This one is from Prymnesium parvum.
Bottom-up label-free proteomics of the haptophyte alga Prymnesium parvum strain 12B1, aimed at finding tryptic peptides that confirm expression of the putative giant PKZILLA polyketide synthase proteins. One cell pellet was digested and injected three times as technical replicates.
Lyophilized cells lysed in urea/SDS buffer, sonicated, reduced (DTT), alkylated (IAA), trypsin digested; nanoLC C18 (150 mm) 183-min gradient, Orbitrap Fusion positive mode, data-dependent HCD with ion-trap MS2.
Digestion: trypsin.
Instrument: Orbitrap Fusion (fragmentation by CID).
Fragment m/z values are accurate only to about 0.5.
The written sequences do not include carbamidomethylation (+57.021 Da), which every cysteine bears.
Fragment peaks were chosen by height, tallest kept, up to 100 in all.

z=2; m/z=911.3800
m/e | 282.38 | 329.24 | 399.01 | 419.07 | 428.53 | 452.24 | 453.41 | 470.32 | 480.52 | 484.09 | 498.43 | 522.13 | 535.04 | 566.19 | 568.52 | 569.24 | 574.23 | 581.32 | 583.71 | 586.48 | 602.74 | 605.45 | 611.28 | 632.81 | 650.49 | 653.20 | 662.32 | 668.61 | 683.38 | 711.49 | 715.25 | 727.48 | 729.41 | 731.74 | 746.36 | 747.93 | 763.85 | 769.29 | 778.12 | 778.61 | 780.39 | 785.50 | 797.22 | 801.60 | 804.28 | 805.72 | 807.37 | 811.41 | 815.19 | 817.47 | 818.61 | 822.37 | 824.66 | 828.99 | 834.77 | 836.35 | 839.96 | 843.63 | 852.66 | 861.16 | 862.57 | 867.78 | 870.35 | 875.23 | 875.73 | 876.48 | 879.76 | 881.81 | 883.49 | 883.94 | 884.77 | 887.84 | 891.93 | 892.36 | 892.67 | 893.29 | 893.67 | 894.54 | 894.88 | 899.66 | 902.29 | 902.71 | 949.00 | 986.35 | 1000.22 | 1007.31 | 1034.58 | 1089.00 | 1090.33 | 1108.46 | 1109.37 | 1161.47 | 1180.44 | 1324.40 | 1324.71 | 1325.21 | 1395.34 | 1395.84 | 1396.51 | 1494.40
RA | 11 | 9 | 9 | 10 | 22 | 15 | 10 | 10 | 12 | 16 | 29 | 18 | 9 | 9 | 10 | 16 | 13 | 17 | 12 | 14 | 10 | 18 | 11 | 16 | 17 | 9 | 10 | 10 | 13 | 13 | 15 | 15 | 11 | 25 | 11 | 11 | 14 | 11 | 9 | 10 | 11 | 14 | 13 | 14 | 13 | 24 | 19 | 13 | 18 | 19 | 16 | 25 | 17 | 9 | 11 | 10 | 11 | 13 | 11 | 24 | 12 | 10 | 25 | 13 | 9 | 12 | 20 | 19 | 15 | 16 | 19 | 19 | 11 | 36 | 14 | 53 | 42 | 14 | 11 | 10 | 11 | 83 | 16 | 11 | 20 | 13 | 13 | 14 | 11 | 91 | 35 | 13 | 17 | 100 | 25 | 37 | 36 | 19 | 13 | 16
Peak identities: 419.07 = y3 +EDR | 662.32 = y5 +QD | 892.36 = y7 +DD | 1007.31 = y8 +D | 1108.46 = y9 +T | 1324.40 = y11 +SE | 1395.34 = y12 +A | 747.93 = y13^2 +V | 498.43 = b5 | 470.32 = a5 | 902.71 = precursor-H2O^2 | 1109.37 = y9 M+1
Best match: EVVVASETDDDQDEDR
Probability correct: 0.99
PTMs: none; Monoisotopic mass: 1820.7548 Da; Matched intensity: 26%; Cleavages seen: 8 of 15; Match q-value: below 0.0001; Source protein: Uncharacterized protein (AB1Y20_008381, A0AB34IT27); Species: Prymnesium parvum; Observed mass: 1820.745 Da